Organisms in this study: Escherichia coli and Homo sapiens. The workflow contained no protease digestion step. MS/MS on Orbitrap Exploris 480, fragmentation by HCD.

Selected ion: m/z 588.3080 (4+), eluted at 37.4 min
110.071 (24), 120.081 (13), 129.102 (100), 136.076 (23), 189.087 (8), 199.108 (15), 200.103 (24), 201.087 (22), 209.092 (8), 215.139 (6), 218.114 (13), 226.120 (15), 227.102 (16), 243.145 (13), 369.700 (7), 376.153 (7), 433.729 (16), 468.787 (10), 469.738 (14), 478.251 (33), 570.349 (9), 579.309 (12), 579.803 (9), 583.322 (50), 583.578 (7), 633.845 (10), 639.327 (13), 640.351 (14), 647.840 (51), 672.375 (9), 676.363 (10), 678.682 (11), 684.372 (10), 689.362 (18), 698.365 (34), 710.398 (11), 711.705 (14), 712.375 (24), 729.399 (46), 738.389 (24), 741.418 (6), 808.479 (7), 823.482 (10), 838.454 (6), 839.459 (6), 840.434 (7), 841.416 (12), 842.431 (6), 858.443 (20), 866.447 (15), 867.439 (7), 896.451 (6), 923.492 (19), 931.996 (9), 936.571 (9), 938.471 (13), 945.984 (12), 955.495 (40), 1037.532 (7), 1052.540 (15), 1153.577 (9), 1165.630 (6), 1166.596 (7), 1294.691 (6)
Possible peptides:
  KNPDRVLIGGDETPEGQRAVQA 0.99
PTMs: none
Molecular formula: C98H164N32O35
Calculated mass: 2349.2037 Da
Precursor mass error: -0.3 ppm
Cleavages seen: 12 of 21
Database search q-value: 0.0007
Protein: UDP-glucose 6-dehydrogenase (UGDH, O60701)
Location: 173-194
Order taken from the database: K1-N2, P3-V6, G9-D11, Q17-A19, Q21-A22
Ion assignments: 199.108 [TP internal] | 200.103 [y2-H2O] | 201.087 [y2-NH3] | 209.092 [PE-H2O internal] | 218.114 [y2] | 226.120 [b2-NH3] | 227.102 [PE internal] | 243.145 [b2] | 468.787 [b8++] | 469.738 [y9-NH3++] | 478.251 [y9++] | 583.322 [b11++] | 639.327 [b12-NH3++] | 647.840 [b12++] | 672.375 [y6] | 678.682 [b19+++] | 689.362 [b13-H2O++] | 698.365 [b13++] | 710.398 [b6] | 711.705 [b20+++] | 712.375 [y7-NH3] | 729.399 [y7] | 738.389 [b14-NH3++] | 823.482 [b7] | 840.434 [y8-H2O] | 841.416 [y8-NH3] | 858.443 [y8] | 936.571 [b8] | 938.471 [y9-NH3] | 955.495 [y9] | 1165.630 [b11] | 1294.691 [b12]